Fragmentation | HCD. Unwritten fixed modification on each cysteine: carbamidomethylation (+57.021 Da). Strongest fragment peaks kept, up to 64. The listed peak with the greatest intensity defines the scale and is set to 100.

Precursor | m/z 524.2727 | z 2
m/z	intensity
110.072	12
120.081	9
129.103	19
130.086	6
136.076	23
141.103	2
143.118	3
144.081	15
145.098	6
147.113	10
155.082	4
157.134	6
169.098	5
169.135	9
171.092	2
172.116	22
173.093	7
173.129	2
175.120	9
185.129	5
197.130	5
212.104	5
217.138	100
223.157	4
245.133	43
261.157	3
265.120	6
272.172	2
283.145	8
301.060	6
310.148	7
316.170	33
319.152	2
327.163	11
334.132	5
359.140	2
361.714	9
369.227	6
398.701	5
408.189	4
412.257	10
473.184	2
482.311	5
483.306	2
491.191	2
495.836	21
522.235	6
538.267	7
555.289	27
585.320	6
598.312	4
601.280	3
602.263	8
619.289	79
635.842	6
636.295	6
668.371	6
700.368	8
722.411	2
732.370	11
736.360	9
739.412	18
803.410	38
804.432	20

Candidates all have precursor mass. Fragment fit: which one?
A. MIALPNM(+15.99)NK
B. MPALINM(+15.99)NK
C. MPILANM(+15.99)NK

Answer: A
How many b and y ions match? 10 for A, 4 for B and 4 for C.

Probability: 99%
Peak identities: y1-18 (129.103); y1-17 (130.086); y1 (147.113); internal IA-28 (157.134); internal IA (185.129); internal PN (212.104); a2 (217.138); b2 (245.133); y2 (261.157); y5^2 (310.148); b3 (316.170); internal PNM(+15.99) (359.140); y3 (408.189); internal PNM(+15.99)N (473.184); y4 (522.235); y5-64 (555.289); y5-17 (602.263); y5 (619.289); y6-64 (668.371); y6 (732.370); y7-64 (739.412); y7 (803.410)